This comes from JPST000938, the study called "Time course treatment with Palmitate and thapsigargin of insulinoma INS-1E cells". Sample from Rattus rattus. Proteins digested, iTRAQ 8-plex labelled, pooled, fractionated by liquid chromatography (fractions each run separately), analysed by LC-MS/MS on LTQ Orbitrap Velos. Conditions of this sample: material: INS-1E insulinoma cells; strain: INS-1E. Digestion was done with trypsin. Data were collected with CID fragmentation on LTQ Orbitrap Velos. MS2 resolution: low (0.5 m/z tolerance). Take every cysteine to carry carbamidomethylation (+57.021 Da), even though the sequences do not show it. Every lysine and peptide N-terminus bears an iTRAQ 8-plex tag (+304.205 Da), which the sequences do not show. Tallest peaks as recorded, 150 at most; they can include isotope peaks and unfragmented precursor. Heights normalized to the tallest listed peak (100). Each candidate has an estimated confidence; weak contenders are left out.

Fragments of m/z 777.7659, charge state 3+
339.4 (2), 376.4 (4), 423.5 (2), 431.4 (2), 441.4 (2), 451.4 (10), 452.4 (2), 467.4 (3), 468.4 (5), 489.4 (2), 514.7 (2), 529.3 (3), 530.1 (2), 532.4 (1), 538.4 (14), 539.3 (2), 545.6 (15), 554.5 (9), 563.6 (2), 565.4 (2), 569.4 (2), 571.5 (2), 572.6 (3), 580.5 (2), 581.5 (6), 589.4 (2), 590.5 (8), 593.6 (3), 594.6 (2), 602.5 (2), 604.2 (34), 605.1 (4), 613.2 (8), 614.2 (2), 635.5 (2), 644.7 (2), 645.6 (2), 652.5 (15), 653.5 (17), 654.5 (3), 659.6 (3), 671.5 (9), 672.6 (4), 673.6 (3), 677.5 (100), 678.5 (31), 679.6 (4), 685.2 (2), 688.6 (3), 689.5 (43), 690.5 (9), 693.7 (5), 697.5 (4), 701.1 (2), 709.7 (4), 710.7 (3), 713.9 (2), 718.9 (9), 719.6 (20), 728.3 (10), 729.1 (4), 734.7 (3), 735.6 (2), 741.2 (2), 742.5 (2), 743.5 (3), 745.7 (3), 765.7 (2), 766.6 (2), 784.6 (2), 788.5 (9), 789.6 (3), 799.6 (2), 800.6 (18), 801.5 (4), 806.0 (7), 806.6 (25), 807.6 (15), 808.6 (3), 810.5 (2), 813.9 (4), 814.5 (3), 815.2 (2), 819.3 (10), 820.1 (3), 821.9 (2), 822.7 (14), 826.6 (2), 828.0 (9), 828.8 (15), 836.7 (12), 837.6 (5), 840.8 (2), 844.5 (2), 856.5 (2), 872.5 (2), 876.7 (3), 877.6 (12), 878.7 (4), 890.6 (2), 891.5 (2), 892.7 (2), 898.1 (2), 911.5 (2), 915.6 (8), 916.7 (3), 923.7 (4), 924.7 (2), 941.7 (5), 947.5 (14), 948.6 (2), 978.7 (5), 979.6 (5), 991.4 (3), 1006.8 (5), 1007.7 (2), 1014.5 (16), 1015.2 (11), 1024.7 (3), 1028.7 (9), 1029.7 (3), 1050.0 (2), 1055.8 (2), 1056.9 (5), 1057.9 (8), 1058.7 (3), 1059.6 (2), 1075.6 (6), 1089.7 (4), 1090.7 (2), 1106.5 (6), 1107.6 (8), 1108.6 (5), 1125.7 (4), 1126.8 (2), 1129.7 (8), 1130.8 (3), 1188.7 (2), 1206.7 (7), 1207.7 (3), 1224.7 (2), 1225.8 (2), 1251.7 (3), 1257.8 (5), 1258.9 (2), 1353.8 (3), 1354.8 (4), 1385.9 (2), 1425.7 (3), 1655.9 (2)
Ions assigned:
- y1, 451.4
- y1 isotope, 452.4
- b1, 468.4
- y7^2+ or b8-18^2+, 554.5
- y2, 580.5
- b2, 581.5
- y8^2+, 604.2
- b3, 652.5
- y3-18, 659.6
- y3, 677.5
- y3 isotope, 678.5
- b11^2+, 728.3
- b4, 765.7
- y4-18, 788.5
- y4, 806.6
- y4 isotope, 807.6
- b13-18^2+, 819.3
- b13^2+, 828.0
- b5, 836.7
- b5 isotope, 837.6
- y5, 877.6
- y5 isotope, 878.7
- b6, 923.7
- b6 isotope, 924.7
- y6, 978.7
- b7, 1024.7
- y7-18, 1089.7
- y7-18 isotope, 1090.7
- y7, 1107.6
- y7 isotope, 1108.6
- b8, 1125.7
- b8 isotope, 1126.8
- y8, 1206.7
- y8 isotope, 1207.7
Best match: YIAIASTTVETAEPEK (0.99)
Mods: only the fixed ones
Elemental formula: C90[13C]14H171N23[15N]2O34
Precursor mass error: -3.1 ppm
Intensity explained: 42%
Backbone bonds with an ion: 15 of 15
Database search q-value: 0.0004
Neutral mass: 2330.276 Da
Order taken from the database: none